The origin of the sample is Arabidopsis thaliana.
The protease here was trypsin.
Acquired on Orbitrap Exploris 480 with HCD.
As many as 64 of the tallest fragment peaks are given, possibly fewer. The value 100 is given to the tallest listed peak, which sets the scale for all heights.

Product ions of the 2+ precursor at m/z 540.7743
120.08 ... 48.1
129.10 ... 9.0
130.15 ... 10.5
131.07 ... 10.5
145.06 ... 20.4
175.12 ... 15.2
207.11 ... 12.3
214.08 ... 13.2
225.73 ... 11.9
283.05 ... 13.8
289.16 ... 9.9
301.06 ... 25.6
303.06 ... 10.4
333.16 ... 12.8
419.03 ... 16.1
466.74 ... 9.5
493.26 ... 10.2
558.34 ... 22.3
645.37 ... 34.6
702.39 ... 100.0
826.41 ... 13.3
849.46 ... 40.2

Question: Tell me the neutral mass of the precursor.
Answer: 1079.534 Da = 2 × (m/z − 1.00728).

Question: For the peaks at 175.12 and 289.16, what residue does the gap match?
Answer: Between the peaks lies a gap of 114.04, matching asparagine (N), for which the residue mass is 114.04.

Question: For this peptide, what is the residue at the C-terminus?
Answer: Arginine [R].

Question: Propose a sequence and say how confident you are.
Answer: SGSFGSGLVNR
Conf.: very strong

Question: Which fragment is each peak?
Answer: 120.08 Imm-F, 145.06 b2, 175.12 y1, 214.08 b3-H2O, 289.16 y2, 558.34 y5, 645.37 y6, 702.39 y7, 849.46 y8

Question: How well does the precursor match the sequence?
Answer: The calculated m/z comes out at 540.7753, for an error of -1.8 ppm.

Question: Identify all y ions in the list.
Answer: y1, y2, y5, y6, y7 and y8.

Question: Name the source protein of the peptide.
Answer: AT4g22740/T12H17_130 (At4g22740, Q940N4), residues 310 to 320 (not unique: other genes encoding it, 3).